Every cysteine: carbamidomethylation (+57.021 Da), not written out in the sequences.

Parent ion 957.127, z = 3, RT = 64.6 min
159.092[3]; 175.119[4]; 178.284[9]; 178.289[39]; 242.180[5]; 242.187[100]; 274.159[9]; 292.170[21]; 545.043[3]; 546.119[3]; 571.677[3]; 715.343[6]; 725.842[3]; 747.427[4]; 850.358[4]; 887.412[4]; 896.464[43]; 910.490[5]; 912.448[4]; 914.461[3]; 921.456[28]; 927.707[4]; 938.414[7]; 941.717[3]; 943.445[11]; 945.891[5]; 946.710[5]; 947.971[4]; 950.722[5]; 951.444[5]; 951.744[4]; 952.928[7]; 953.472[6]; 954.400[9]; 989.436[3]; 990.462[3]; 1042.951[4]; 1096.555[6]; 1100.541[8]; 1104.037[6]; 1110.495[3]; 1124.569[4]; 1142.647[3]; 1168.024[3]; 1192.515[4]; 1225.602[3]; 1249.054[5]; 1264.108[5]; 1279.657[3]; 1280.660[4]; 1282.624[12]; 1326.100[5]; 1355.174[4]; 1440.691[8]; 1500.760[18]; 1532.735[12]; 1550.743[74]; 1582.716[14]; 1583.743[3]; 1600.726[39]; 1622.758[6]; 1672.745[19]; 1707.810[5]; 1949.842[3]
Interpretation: AAGEKPENGVFWE(+14.02)SAGEGEYTVADITK
Confidence: low, 40%
Neutral mass: 2868.359 Da
Annotated peaks: 159.092 -> immonium W, 274.159 -> y5 2+, 715.343 -> b13 2+, 747.427 -> y7, 887.412 -> b17 2+, 910.490 -> y8, 951.444 -> prec-NH3 3+, 953.472 -> b10, 1096.555 -> y10, 1100.541 -> b11, 1225.602 -> y11, 1282.624 -> y12, 1440.691 -> y14, 1583.743 -> y15

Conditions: Derived from Escherichia coli. Conditions of this sample: fraction: peptide SEC fraction 8. Peptides were produced with trypsin as the protease. Spectra were acquired by HCD fragmentation; the instrument was Orbitrap Fusion Lumos.